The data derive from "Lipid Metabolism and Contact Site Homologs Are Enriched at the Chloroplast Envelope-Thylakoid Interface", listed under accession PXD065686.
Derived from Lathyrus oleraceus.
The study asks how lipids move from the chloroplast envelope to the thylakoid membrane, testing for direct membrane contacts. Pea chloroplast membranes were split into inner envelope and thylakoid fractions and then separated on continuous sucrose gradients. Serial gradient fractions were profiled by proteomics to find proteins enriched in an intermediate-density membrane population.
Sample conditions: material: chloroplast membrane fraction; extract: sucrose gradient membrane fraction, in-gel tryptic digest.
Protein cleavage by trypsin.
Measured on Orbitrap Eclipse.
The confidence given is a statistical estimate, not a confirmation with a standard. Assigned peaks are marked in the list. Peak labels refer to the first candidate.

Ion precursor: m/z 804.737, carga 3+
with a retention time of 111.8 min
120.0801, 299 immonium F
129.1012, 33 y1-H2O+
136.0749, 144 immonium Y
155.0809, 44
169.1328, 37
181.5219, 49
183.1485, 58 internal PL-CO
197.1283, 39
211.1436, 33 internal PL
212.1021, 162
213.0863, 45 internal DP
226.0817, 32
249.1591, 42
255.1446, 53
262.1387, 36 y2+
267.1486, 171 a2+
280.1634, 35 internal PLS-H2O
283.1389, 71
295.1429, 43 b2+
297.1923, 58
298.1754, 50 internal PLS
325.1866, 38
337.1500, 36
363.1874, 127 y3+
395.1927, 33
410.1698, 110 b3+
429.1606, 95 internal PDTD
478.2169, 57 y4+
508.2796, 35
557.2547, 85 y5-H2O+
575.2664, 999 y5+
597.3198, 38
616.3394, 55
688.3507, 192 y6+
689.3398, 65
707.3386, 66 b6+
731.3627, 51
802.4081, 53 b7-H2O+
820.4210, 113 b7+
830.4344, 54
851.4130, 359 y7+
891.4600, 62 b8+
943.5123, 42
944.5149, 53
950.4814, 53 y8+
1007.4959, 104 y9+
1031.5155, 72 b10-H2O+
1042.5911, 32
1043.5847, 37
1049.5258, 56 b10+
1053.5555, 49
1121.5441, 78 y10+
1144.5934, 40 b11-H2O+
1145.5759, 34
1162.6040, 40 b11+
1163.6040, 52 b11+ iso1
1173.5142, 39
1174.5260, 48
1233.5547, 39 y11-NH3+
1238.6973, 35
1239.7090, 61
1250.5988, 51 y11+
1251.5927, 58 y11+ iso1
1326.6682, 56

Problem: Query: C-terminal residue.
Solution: Lysine (K)

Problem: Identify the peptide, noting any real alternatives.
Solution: FFDPLSLAGTIENGVYIPDTDK
Conf.: 99%